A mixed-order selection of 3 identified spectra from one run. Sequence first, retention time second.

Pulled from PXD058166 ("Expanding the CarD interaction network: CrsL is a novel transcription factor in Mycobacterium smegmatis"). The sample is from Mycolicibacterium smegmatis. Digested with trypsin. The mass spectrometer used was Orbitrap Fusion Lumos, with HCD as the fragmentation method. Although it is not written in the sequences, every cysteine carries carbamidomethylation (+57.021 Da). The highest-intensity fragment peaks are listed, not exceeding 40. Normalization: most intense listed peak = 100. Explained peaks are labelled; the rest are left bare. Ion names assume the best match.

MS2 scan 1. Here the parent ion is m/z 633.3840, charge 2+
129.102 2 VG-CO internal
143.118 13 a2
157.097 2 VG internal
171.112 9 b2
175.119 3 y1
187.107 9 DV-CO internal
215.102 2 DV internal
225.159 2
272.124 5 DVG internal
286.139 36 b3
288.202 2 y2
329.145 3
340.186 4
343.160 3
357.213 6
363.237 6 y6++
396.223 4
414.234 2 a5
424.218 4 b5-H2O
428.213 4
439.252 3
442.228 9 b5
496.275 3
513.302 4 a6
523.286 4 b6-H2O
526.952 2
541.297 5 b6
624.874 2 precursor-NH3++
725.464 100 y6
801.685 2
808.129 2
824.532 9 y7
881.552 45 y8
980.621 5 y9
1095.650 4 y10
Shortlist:
  GLDVGVPNLILR (prob. 99%)
RT (min): 57.4

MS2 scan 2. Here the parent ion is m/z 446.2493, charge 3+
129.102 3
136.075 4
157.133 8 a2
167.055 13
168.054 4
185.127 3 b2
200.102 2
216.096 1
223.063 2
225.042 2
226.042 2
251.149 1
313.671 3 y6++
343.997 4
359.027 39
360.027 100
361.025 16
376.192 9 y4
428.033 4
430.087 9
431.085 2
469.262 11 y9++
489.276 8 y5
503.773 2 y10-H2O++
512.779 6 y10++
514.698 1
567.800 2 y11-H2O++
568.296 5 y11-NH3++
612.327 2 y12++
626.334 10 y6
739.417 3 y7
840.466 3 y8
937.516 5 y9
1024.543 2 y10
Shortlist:
  LAQSPTLHLGGSR (prob. 99%)
RT (min): 22.1

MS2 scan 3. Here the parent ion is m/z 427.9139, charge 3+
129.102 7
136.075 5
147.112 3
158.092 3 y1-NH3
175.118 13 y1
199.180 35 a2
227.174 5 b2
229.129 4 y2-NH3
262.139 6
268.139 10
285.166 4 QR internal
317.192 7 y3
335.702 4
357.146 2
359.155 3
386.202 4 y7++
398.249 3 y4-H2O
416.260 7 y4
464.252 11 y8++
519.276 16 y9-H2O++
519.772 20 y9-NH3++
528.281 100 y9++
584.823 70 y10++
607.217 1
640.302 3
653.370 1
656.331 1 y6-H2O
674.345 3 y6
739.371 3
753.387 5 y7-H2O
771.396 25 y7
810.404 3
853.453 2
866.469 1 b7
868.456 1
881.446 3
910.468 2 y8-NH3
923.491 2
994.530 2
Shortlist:
  LLQRPEEVAAR (prob. 99%)
RT (min): 17.1